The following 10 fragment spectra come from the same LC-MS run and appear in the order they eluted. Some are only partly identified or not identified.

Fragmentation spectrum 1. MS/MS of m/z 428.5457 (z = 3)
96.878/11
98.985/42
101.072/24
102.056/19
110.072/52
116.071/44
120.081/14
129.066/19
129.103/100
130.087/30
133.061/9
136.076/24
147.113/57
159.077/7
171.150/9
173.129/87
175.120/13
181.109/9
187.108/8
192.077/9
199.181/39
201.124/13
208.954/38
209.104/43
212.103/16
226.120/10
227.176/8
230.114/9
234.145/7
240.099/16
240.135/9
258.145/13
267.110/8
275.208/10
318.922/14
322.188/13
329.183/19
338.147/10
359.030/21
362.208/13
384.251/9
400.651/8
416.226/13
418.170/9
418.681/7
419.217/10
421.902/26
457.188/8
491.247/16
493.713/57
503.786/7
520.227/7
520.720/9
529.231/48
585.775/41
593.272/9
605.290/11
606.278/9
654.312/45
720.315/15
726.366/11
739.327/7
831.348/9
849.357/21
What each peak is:
* 147.113 = y1
* 362.208 = y3
* 491.247 = y4
* 605.290 = y5
* 720.315 = y6
* 849.357 = y7
* 493.713 = y8^2
* 529.231 = y9^2
* 585.775 = y10^2
* 227.176 = b2
* 129.103 = y1-H2O
* 130.087 = y1-NH3
* 258.145 = y2-NH3
* 831.348 = y7-H2O
* 520.227 = y9-H2O^2
* 520.720 = y9-NH3^2
* 199.181 = a2
* 322.188 = internal LAH
* 338.147 = internal AHE
* 101.072 = Imm-Q
* 102.056 = Imm-E
* 110.072 = Imm-H
Candidate: LLAHEN(deam)NESQK
Confidence: 55%
Other contenders: LLAHENN(deam)ESQK - 45%
Protein match: Sister chromatid cohesion protein PDS5 (PDS5, Q04264)
Residues: 1198-1208

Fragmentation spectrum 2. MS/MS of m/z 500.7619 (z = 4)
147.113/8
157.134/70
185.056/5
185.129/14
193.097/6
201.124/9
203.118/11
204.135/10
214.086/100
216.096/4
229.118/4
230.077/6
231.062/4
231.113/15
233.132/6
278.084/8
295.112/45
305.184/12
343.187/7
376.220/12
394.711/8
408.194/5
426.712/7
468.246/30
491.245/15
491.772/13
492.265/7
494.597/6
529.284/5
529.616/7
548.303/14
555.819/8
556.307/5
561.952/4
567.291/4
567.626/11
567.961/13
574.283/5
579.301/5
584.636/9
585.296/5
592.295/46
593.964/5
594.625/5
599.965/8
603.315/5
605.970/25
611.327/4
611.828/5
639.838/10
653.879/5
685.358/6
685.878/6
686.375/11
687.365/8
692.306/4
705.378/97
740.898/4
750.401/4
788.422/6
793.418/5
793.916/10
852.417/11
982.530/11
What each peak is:
* 147.113 = y1
* 548.303 = y5
* 685.358 = y6
* 343.187 = y6^2
* 982.530 = y9
* 491.772 = y9^2
* 555.819 = y10^2
* 685.878 = y12^2
* 793.418 = y14^2
* 529.284 = y14^3
* 567.291 = y15^3
* 185.129 = b2
* 653.879 = y12-CH4SO^2
* 740.898 = y13-H2O^2
* 592.295 = b11-H2O^2
* 157.134 = a2
* 529.616 = y14^3 M+1
* 567.626 = y15^3 M+1
* 567.961 = y15^3 M+2
* 686.375 = y12^2 M+1
* 793.916 = y14^2 M+1
Candidate: ALDNSQM(ox)IKPSLHSLSNK isolated at M+1
Confidence: 55%
Other contenders: ALDNSQ(deam)M(ox)IKPSLHSLSNK - 20%; ALDN(deam)SQM(ox)IKPSLHSLSNK - 15%
Protein match: RNA polymerase-associated protein RTF1 (RTF1, P53064)
Residues: 344-361

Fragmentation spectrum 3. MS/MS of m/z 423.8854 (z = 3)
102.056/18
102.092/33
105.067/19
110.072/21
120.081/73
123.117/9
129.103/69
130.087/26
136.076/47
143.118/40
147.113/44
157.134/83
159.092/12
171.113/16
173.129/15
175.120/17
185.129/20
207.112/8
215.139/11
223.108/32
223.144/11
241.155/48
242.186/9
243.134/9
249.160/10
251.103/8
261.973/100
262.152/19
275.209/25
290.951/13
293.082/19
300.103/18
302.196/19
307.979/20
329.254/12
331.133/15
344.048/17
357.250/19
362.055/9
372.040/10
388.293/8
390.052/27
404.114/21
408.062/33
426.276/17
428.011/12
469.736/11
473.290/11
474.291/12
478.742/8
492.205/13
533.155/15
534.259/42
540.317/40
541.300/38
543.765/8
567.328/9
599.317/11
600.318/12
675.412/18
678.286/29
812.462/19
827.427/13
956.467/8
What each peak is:
* 147.113 = y1
* 275.209 = y2
* 388.293 = y3
* 827.427 = y6
* 956.467 = y7
* 478.742 = y7^2
* 185.129 = b2
* 129.103 = y1-H2O
* 130.087 = y1-NH3
* 469.736 = y7-H2O^2
* 534.259 = y8-H2O^2
* 157.134 = a2
* 102.056 = Imm-E
* 120.081 = Imm-F
Candidate: ALEEM(diox)EFIKK
Confidence: 85%
Calculated mass: 1268.6322 Da
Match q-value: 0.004
Protein match: RNA polymerase-associated protein CTR9 (CTR9, P89105)
Residues: 488-497

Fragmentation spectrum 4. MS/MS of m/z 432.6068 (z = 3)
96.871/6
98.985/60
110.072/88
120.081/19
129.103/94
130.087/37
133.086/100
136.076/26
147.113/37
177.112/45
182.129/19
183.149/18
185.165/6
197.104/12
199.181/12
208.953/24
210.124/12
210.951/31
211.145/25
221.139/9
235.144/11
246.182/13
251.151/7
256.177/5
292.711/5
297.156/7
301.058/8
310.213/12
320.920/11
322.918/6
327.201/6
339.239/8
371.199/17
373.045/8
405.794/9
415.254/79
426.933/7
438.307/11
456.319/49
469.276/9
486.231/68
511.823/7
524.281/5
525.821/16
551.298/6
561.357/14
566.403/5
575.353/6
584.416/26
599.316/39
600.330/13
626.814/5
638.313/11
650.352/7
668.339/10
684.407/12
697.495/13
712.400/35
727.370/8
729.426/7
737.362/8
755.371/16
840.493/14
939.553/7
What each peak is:
* 147.113 = y1
* 246.182 = y2
* 456.319 = y4
* 584.416 = y5
* 292.711 = y5^2
* 697.495 = y6
* 405.794 = y7^2
* 256.177 = b2
* 486.231 = b4
* 599.316 = b5
* 712.400 = b6
* 840.493 = b7
* 469.276 = b8^2
* 525.821 = b9^2
* 575.353 = b10^2
* 129.103 = y1-H2O
* 130.087 = y1-NH3
* 438.307 = y4-H2O
* 561.357 = y10-H2O^2
* 684.407 = a6
* 426.933 = p-NH3^3
* 310.213 = internal PLV
* 339.239 = internal IKP
Candidate: RVN(deam)DIIKPLVK
Confidence: 99%
Calculated mass: 1294.7973 Da
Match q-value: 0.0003
Protein match: RNA polymerase II-associated protein 1 (PAF1, P38351)
Residues: 314-324

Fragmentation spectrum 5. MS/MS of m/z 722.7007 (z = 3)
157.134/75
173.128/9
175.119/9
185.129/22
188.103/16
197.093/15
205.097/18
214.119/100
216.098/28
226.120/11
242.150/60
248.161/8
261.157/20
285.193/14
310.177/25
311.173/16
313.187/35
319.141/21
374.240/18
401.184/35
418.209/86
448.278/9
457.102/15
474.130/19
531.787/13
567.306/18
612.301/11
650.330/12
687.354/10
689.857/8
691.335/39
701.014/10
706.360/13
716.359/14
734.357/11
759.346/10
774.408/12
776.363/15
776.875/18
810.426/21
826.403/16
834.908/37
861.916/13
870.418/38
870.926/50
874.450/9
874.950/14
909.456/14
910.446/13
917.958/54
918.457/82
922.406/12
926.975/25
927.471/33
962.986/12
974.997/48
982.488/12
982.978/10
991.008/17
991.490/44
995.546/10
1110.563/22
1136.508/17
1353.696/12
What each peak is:
* 261.157 = y2
* 374.240 = y3
* 995.546 = y8
* 1110.563 = y9
* 1353.696 = y12
* 734.357 = y13^2
* 834.908 = y15^2
* 870.418 = y16^2
* 926.975 = y17^2
* 991.008 = y19^2
* 185.129 = b2
* 242.150 = b3
* 313.187 = b4
* 826.403 = y15-NH3^2
* 861.916 = y16-NH3^2
* 917.958 = y17-H2O^2
* 918.457 = y17-NH3^2
* 982.488 = y19-NH3^2
* 157.134 = a2
* 285.193 = a4
* 716.359 = p-H2O^3
* 870.926 = y16^2 M+1
* 927.471 = y17^2 M+1
Candidate: AIGALASNNSGVDEHNQILNK isolated at M+1
Confidence: 20%
Other contenders: AIGALASN(deam)NSGVDEHNQILNK - 20%; AIGALASNN(deam)SGVDEHNQILNK - 10%

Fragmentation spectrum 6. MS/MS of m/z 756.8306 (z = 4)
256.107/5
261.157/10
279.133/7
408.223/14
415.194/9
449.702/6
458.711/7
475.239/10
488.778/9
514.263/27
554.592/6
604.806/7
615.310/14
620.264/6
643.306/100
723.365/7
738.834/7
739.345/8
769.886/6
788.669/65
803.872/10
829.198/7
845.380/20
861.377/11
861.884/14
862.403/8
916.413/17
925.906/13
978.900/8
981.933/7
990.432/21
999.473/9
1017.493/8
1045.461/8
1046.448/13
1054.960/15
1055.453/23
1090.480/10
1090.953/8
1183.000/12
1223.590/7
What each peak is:
* 261.157 = y2
* 408.223 = y3
* 723.365 = y6
* 475.239 = y8^2
* 739.345 = y12^2
* 803.872 = y13^2
* 861.377 = y14^2
* 925.906 = y15^2
* 990.432 = y16^2
* 1054.960 = y17^2
* 1090.480 = y18^2
* 415.194 = b3
* 514.263 = b4
* 643.306 = b5
* 845.380 = b6
* 916.413 = b7
* 458.711 = b7^2
* 1045.461 = b8
* 981.933 = y16-NH3^2
* 1046.448 = y17-NH3^2
* 1183.000 = y19-NH3^2
* 449.702 = b7-H2O^2
* 615.310 = a5
* 861.884 = y14^2 M+1
* 1055.453 = y17^2 M+1
Candidate: REEVEW(ox)AEEEDEQDREPEISDFNK
Confidence: 90%
Calculated mass: 3023.2904 Da
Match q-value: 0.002
Protein match: RNA polymerase-associated protein RTF1 (RTF1, P53064)
Residues: 223-246

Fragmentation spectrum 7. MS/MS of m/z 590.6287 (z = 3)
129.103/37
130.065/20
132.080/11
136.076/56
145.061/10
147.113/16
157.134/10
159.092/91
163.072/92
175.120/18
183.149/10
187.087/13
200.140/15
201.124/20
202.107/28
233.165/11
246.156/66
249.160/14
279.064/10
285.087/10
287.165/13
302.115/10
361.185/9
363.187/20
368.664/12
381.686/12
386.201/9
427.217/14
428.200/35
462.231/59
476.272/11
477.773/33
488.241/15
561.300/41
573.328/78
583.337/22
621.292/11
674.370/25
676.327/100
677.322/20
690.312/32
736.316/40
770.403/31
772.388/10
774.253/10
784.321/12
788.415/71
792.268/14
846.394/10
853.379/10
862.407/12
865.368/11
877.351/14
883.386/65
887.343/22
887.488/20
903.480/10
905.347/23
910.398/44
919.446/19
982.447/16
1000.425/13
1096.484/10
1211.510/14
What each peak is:
* 147.113 = y1
* 363.187 = y3
* 476.272 = y4
* 573.328 = y5
* 287.165 = y5^2
* 674.370 = y6
* 788.415 = y7
* 887.488 = y8
* 621.292 = b5
* 736.316 = b6
* 368.664 = b6^2
* 883.386 = b7
* 982.447 = b8
* 1096.484 = b9
* 129.103 = y1-H2O
* 770.403 = y7-H2O
* 386.201 = y7-NH3^2
* 865.368 = b7-H2O
* 361.185 = internal FVN
* 427.217 = internal PLTD
* 462.231 = internal FVNT
Candidate: TKEVM(diox)DFVNTPLTDK
Confidence: 85%
Calculated mass: 1768.8553 Da
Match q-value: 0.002
Protein match: RNA polymerase-associated protein RTF1 (RTF1, P53064)
Residues: 362-376

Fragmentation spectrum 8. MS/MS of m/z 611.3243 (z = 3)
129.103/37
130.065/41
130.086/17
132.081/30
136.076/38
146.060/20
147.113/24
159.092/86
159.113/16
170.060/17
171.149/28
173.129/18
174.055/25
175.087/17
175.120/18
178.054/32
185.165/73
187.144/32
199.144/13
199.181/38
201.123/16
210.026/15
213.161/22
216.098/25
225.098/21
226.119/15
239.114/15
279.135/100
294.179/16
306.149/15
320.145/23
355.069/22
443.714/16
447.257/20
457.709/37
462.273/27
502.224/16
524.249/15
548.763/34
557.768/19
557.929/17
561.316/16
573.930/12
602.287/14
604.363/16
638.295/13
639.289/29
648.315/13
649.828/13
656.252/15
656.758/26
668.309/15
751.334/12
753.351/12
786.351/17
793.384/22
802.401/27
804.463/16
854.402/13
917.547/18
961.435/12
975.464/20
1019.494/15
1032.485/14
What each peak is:
* 147.113 = y1
* 294.179 = y2
* 462.273 = y4
* 804.463 = y8
* 917.547 = y9
* 502.224 = b4
* 639.289 = b5
* 320.145 = b5^2
* 786.351 = b6
* 457.709 = b7^2
* 557.768 = b9^2
* 649.828 = b11^2
* 129.103 = y1-H2O
* 130.086 = y1-NH3
* 548.763 = b9-H2O^2
Candidate: RTEDHFQLSIAAPAFK isolated at M+1
Confidence: 99%
Calculated mass: 1829.9424 Da
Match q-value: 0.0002
Protein match: Sporulation-specific chitinase 2 (CTS2, Q06350)
Residues: 257-272

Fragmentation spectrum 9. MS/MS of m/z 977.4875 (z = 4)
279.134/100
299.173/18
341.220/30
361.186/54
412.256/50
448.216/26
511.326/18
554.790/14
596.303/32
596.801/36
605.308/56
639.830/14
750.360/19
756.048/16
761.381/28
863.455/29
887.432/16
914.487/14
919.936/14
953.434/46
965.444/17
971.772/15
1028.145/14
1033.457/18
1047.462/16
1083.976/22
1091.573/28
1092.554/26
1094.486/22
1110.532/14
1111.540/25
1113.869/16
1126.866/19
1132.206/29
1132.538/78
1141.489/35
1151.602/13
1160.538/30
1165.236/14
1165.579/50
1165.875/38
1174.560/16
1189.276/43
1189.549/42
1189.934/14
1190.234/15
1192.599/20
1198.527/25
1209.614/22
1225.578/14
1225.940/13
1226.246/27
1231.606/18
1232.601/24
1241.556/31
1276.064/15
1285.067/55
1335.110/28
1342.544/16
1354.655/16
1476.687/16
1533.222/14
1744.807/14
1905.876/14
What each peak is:
* 448.216 = y4
* 965.444 = y8
* 1094.486 = y9
* 1241.556 = y10
* 1354.655 = y11
* 1174.560 = y20^2
* 1476.687 = y26^2
* 1132.206 = y31^3
* 1165.236 = y32^3
* 1231.606 = y34^3
* 341.220 = b3
* 412.256 = b4
* 511.326 = b5
* 919.936 = y16-H2O^2
* 1151.602 = b23-H2O^2
* 1132.538 = y31^3 M+1
* 1165.579 = y32^3 M+1
Candidate: VIQAVGGSIQSTTSDIKPEHLGTC(cam)ALFEEM(ox)QIGSER isolated at M+2
Confidence: 90%
Calculated mass: 3903.8983 Da
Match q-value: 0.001
Protein match: T-complex protein 1 subunit eta (CCT7, P42943)
Residues: 326-361

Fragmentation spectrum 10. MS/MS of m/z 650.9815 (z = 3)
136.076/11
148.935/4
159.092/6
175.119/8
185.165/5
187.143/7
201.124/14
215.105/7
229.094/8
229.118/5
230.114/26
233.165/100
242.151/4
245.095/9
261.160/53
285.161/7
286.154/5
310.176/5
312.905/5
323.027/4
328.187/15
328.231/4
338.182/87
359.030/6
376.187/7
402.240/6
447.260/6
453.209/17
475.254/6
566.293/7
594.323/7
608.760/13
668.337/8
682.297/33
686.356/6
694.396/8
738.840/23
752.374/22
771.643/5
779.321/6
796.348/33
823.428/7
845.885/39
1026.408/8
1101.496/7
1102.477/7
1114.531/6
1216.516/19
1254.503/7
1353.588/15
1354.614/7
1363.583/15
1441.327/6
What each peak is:
* 175.119 = y1
* 338.182 = y2
* 453.209 = y3
* 566.293 = y4
* 823.428 = y6
* 1101.496 = y8
* 1216.516 = y9
* 608.760 = y9^2
* 1363.583 = y10
* 682.297 = y10^2
* 738.840 = y11^2
* 796.348 = y12^2
* 845.885 = y13^2
* 261.160 = b2
* 475.254 = b4
* 233.165 = a2
* 447.260 = a4
* 201.124 = internal DI-CO
* 229.118 = internal DI
* 328.187 = internal LVD
* 376.187 = internal DIF
* 136.076 = Imm-Y
Candidate: FLVDIFDM(diox)DEKIDYR
Confidence: 85%
Calculated mass: 1949.9081 Da
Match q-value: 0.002
Protein match: Low-affinity Fe(2+) transport protein (FET4, P40988)
Residues: 306-320

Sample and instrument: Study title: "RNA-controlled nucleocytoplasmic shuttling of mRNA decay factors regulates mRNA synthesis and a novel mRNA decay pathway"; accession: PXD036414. The material is from Saccharomyces cerevisiae. Conditions of this sample: treatment: anti-FLAG pull-down (bait Xrn1-FLAG); extract: SDS-PAGE in-gel tryptic digest. Protease: trypsin. Acquisition: HCD on Q Exactive.